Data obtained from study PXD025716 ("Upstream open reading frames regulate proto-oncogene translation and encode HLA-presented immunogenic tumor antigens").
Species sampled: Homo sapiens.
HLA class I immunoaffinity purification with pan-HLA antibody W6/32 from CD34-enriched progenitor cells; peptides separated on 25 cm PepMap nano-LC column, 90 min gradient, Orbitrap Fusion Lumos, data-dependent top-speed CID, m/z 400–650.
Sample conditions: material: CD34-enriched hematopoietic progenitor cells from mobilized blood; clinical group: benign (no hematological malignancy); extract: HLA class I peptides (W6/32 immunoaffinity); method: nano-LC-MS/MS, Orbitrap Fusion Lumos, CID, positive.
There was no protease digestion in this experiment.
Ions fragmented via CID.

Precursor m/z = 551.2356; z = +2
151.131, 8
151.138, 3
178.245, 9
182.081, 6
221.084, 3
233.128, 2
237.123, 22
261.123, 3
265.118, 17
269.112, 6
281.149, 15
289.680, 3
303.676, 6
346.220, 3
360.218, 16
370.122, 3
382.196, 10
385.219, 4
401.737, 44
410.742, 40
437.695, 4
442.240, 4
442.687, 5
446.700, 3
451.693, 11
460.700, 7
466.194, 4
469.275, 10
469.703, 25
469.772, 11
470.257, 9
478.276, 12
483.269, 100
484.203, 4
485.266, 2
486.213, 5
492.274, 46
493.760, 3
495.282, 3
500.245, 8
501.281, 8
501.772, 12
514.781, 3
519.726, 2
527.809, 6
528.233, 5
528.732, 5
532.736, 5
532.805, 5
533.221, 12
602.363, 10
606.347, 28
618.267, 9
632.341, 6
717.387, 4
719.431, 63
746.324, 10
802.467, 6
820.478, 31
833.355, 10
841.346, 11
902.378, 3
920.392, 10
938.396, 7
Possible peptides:
- YPGYHQSSY: 99%
Mods: none
Formula: C51H64N12O16
Precursor mass error: +0.3 ppm
Cleavages seen: 6 of 8
Source protein: Protein transport protein Sec24C (SEC24C, P53992)
Protein positions: 20-28
Taxon: Homo sapiens
Neutral mass: 1100.457 Da
Explained peaks:
y1: 182.081
a2: 233.128
b2: 261.123
y2: 269.112
b8-18^2+: 451.693
b8^2+: 460.700
y4-18: 466.194
y8^2+: 469.703
y4: 484.203
b5: 618.267
b6: 746.324
b7: 833.355
y7: 841.346
b8-18: 902.378
b8: 920.392
y8: 938.396
Further peaks fit a co-eluting peptide: RLAQHITYV [z=2] - y2 281.149, y3 382.196, y4 495.282, b5 606.347, y5 632.341, b6 719.431, b7 820.478